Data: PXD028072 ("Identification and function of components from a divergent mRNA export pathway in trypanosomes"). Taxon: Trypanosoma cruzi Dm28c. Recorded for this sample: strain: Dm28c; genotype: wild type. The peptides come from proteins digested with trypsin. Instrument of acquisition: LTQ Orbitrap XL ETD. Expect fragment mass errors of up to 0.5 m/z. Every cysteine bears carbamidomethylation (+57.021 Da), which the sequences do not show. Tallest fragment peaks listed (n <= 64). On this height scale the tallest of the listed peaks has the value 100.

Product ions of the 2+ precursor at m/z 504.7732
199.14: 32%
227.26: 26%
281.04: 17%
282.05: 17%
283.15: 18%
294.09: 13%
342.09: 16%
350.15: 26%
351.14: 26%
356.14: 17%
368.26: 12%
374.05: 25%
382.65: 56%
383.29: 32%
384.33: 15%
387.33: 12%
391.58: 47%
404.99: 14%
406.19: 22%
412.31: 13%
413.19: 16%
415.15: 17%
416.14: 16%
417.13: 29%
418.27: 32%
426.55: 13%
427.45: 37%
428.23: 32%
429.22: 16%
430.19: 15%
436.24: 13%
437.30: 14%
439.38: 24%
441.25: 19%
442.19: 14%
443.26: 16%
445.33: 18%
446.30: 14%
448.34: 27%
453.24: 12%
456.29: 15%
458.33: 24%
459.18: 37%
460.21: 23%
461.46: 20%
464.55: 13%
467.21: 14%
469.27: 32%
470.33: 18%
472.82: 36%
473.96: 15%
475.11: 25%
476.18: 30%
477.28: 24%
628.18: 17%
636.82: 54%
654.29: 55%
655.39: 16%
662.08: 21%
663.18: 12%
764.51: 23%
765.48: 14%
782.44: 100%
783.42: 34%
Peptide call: LLQTM[Oxidation]TGTK
P(correct): 0.95
Error: -0.3 ppm | Species: Trypanosoma cruzi | Order not shown by the fragments: T6-K9
Interpreted peaks: 199.14 (a2) | 227.26 (b2) | 406.19 (y4) | 439.38 (b4-NH3 or y8-H2O^2) | 456.29 (b4) | 654.29 (y6) | 655.39 (y6+i) | 782.44 (y7) | 783.42 (y7+i)